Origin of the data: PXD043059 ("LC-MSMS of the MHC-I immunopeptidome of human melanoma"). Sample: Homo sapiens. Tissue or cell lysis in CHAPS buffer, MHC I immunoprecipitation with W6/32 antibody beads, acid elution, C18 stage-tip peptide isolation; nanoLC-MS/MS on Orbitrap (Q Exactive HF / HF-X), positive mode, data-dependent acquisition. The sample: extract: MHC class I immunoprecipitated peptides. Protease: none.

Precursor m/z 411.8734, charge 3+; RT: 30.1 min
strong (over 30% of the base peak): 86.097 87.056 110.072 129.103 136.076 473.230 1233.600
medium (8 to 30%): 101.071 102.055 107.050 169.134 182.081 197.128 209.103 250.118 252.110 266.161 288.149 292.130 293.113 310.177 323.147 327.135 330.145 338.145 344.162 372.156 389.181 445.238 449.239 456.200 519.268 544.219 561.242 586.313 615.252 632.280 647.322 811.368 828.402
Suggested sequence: NYKPVANHQY
Estimated confidence: probable
Molecular formula: C56H80N16O16; Calculated mass: 1232.5938 Da; Mass error: +3.7 ppm; Intensity explained: 50%; Cleavages seen: 4 of 9; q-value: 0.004; Organism: Homo sapiens; Order not fixed by the main ion series: N1-K3, P4-V5, N7-Q9
Assigned peaks:
  87.06 a1
  101.07 Imm-Q
  110.07 Imm-H
  136.08 Imm-Y
  182.08 y1
  250.12 a2
  292.13 y2-H2O
  293.11 y2-NH3
  323.15 int ANH
  389.18 b3-NH3
  519.27 int PVANH
  544.22 y4-NH3
  561.24 y4
  615.25 y5-NH3
  632.28 y5
  647.32 int PVANHQ
  811.37 y7-NH3
  828.40 y7
  1233.60 precursor